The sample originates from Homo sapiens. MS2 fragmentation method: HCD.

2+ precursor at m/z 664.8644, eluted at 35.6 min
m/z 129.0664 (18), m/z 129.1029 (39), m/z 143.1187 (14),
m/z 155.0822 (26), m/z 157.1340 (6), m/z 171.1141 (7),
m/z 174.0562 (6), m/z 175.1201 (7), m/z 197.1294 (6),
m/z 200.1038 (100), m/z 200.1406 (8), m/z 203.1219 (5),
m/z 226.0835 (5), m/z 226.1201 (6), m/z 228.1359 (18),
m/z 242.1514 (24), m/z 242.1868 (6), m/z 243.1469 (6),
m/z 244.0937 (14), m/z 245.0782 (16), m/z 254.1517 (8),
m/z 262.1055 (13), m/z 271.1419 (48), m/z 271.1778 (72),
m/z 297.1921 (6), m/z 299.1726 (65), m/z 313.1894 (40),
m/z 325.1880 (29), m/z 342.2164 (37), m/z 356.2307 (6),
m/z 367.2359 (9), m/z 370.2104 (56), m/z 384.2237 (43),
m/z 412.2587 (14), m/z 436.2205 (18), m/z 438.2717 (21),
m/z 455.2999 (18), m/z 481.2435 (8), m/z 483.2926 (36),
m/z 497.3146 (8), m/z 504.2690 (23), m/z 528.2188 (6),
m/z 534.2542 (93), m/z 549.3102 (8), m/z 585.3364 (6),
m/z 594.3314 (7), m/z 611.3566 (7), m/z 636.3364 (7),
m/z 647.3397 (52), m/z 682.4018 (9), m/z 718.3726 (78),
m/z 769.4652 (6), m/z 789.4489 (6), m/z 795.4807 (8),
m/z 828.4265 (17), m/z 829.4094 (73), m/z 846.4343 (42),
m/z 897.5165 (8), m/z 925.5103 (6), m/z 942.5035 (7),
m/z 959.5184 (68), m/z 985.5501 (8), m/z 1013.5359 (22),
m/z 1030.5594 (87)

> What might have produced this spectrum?
AGAVALQALKGSQD, 0.99

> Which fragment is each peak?
y2 262.1055
y5 534.2542
y6 647.3397
y7 718.3726
y8 846.4343
y9 959.5184
y10 1030.5594
b2 129.0664
b3 200.1038
b4 299.1726
b5 370.2104
b6 483.2926
b7 611.3566
b9 795.4807
y2-H2O 244.0937
y2-NH3 245.0782
y8-H2O 828.4265
y8-NH3 829.4094
y9-NH3 942.5035
y10-NH3 1013.5359
b7-NH3 594.3314
a4 271.1778
a5 342.2164
a6 455.2999
AV-CO internal 143.1187
AV internal 171.1141
GAV internal 228.1359
LQ internal 242.1514
LK internal 242.1868
ALQ internal 313.1894
ALQA internal 384.2237
VALQ internal 412.2587

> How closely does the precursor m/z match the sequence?
The error is +3.5 ppm relative to the theoretical m/z of 664.8621.